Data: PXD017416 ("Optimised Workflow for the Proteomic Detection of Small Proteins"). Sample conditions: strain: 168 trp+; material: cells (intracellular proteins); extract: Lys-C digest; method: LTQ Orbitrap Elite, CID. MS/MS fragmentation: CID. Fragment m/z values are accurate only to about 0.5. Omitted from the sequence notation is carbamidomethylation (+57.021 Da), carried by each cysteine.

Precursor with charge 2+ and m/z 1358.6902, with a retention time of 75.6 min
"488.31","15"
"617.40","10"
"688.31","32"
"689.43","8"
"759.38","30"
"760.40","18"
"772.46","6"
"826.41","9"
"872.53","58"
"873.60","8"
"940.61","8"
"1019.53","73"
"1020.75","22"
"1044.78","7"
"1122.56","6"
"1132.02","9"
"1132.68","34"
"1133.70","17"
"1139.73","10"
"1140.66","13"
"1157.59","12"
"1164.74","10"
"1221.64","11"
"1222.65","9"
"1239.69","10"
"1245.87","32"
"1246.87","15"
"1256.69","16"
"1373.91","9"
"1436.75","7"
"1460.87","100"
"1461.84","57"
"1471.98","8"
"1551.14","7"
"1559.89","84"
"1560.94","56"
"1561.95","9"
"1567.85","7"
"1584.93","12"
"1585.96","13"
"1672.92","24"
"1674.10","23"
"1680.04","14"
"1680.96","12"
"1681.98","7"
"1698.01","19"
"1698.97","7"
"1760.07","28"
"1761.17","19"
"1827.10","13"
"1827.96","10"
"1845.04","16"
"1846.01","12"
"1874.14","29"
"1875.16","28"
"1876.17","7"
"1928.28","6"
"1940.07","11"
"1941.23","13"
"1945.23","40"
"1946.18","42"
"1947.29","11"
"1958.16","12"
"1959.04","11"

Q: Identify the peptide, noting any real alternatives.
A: GSAIDDNVANSIVSQLLFLAAEDPEK (0.99)

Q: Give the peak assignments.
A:
488.31: y4
617.40: y5
688.31: y6
759.38: y7
872.53: y8
1019.53: y9
1132.68: y10
1245.87: y11
1373.91: y12
1460.87: y13
1559.89: y14
1672.92: y15
1760.07: y16
1874.14: y17
1945.23: y18
772.46: b8
1157.59: b12
1256.69: b13
1584.93: b16
1698.01: b17
1845.04: b18
1958.16: b19
1928.28: y18-NH3
826.41: b9-NH3
940.61: b10-NH3
1139.73: b12-H2O
1140.66: b12-NH3
1239.69: b13-NH3
1567.85: b16-NH3
1680.04: b17-H2O
1827.10: b18-H2O
1940.07: b19-H2O
689.43: y6 iso1
760.40: y7 iso1
873.60: y8 iso1
1133.70: y10 iso1
1246.87: y11 iso1
1461.84: y13 iso1
1560.94: y14 iso1
1585.96: b16 iso1
1674.10: y15 iso1
1698.97: b17 iso1
1761.17: y16 iso1
1846.01: b18 iso1
1875.16: y17 iso1
1941.23: b19-H2O iso1
1946.18: y18 iso1
1959.04: b19 iso1

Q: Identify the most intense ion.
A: That's y13 at m/z 1460.87, in other words the last 13 residues (SQLLFLAAEDPEK), charge 1+.